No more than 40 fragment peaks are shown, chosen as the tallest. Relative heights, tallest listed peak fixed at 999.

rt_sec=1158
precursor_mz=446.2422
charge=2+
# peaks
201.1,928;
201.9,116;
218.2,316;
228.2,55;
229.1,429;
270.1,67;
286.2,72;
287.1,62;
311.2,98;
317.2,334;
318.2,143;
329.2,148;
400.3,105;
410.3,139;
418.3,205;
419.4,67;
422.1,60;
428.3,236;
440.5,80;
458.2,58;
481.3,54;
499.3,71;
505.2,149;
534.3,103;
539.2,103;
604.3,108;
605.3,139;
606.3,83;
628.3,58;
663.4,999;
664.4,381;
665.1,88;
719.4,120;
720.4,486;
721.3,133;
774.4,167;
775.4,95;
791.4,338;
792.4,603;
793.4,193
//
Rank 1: VEGTSTVAK - 0.99
Calculated monoisotopic mass: 890.4709 Da
Bonds covered: 7 of 8
Observed mass: 890.470 Da
Cleavage: one end was not made by the enzyme
Residues whose order the peaks leave open: A8-K9
Fragment ions: [(218.2, "y2"), (317.2, "y3"), (418.3, "y4"), (505.2, "y5"), (606.3, "y6"), (663.4, "y7"), (792.4, "y8"), (229.1, "b2"), (286.2, "b3"), (400.3, "y4-H2O"), (774.4, "y8-H2O"), (201.1, "a2"), (419.4, "y4 isotope"), (664.4, "y7 isotope"), (793.4, "y8 isotope")]

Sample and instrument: Origin (species): Arabidopsis thaliana. Recorded for this sample: genotype: DCS6 overexpression (YFP tag); treatment: immunoprecipitation bait DCS6 (YFP tag). The proteins underwent trypsin digestion. Fragmentation by HCD; spectra measured on Orbitrap Fusion. Fragment m/z values are accurate only to about 0.5.